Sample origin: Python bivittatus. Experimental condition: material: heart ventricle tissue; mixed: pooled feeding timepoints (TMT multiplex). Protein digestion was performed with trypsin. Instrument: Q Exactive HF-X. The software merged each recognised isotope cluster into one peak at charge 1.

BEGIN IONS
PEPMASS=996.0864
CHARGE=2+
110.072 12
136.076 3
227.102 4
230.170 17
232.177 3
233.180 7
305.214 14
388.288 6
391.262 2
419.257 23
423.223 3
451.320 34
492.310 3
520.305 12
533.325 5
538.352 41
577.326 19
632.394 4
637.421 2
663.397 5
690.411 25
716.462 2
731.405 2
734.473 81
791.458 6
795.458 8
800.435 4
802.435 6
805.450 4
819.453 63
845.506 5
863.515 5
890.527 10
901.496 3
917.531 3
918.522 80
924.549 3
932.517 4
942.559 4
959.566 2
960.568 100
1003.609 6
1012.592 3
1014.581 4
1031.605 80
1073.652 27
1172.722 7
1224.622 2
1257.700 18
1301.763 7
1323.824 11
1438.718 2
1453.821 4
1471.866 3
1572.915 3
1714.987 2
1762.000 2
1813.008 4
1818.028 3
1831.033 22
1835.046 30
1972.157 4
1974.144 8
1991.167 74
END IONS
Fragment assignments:
| m/z | ion |
|---|---|
| 451.320 | y1 +K[+304.2071] |
| 538.352 | y2 +S |
| 637.421 | y3 +V |
| 734.473 | y4 +P |
| 863.515 | y5 +E |
| 960.568 | y6 +P |
| 1073.652 | y7 +L |
| 1172.722 | y8 +V |
| 1301.763 | y9 +E |
| 1471.866 | y11 +GI |
| 1572.915 | y12 +T |
| 419.257 | b1 +[+304.2071]-N |
| 520.305 | b2 +T |
| 577.326 | b3 +G |
| 690.411 | b4 +I |
| 819.453 | b5 +E |
| 918.522 | b6 +V |
| 1031.605 | b7 +L |
| 1257.700 | b9 +PE |
| 1453.821 | b11 +PV |
| 716.462 | y4-H2O |
| 845.506 | y5-H2O |
| 942.559 | y6-H2O |
| 901.496 | b6-NH3 |
| 1014.581 | b7-NH3 |
| 391.262 | a1 |
| 492.310 | a2 |
| 791.458 | a5 |
| 890.527 | a6 |
| 1003.609 | a7 |
| 1991.167 | p |
| 227.102 | internal-PE |
| 423.223 | internal-PEPV |
| 305.214 | intact tag |
Interpretation: [+304.2071]-NTGIEVLPEPVSK[+304.2071]
Confidence in the match: 0.99
Molecular formula: C77[13C]14H153N17[15N]4O27
Calculated monoisotopic mass: 1990.1596 Da
Precursor error: -0.7 ppm
Share of listed intensity explained: 80%
Backbone bonds with an ion: 12 of 12
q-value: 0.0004
Protein: Thymidine kinase 2, mitochondrial (TK2, A0A9F3QTE1)